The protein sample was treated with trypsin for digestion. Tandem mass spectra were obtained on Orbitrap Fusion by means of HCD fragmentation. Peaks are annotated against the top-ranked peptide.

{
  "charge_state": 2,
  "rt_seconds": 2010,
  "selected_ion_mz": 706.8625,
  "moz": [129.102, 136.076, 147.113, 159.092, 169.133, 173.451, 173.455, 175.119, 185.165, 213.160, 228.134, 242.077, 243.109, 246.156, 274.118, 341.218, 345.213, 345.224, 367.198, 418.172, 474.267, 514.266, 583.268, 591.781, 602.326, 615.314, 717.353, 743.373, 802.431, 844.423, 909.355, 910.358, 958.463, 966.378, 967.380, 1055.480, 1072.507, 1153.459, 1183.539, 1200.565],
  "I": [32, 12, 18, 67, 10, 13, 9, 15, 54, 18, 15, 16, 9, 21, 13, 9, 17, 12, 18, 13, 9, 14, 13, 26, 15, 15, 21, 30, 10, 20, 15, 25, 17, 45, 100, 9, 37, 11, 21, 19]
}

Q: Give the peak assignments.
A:
* 185.165 = a(2)
* 1072.507 = y(10)
* 129.102 = y(1)-H2O
* 743.373 = y(7)
* 591.781 = y(11)-H2O++
* 1183.539 = y(11)-NH3
* 844.423 = y(8)
* 1200.565 = y(11)
* 213.160 = b(2)
* 147.113 = y(1)
* 367.198 = y(3)
* 958.463 = y(9)
* 615.314 = y(5)
* 514.266 = y(4)
* 136.076 = immonium Y
* 341.218 = b(3)
* 1055.480 = y(10)-NH3

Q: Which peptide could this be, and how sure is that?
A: IVQNNTGATFGYK, probability 99%

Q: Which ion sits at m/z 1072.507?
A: m/z 1072.507 is assigned as y(10), that is, the last 10 residues (NNTGATFGYK), charge 1+.

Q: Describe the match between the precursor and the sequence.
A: Calculated m/z 706.8621 implies an error of +0.6 ppm.

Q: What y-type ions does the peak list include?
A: y1, y3, y4, y5, y7, y8, y9, y10 and y11.